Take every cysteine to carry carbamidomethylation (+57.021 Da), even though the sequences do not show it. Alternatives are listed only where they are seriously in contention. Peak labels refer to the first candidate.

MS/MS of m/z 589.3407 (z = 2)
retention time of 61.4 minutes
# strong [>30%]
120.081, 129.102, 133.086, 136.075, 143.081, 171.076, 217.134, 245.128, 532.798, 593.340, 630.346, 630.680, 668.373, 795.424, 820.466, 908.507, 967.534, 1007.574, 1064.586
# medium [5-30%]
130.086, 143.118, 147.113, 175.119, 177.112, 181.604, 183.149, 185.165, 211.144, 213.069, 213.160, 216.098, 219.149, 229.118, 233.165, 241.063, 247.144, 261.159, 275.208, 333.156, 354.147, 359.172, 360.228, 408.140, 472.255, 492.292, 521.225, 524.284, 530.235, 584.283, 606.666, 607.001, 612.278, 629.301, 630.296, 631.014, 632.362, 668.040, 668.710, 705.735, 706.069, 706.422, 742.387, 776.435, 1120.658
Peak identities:
ion	m/z
imm. F	120.081
y1	175.119
a2	183.149
b2	211.144
internal PFN	359.172
b4	472.255
y4	492.292
y9-NH3^2	524.284
y9^2	532.798
y5	593.340
b6-H2O	668.373
y6	706.422
y7	820.466
y8	967.534
y9	1064.586
Peptide call: IPFNLTFGLR (confidence 0.99)
Modifications: none
Calculated monoisotopic mass: 1176.6655 Da
Precursor error: +1.1 ppm
Intensity explained: 38%
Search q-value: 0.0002
Source protein: Nuclear migration protein nudC (nudC, Q9VVA6)

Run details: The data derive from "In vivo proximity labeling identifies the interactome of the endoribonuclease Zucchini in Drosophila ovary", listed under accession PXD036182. Species: Drosophila melanogaster. Conditions of this sample: material: ovary; extract: streptavidin-enriched biotinylated peptides. The peptides come from proteins digested with trypsin. Mass spectrometer: Orbitrap Eclipse. Fragmentation method: HCD.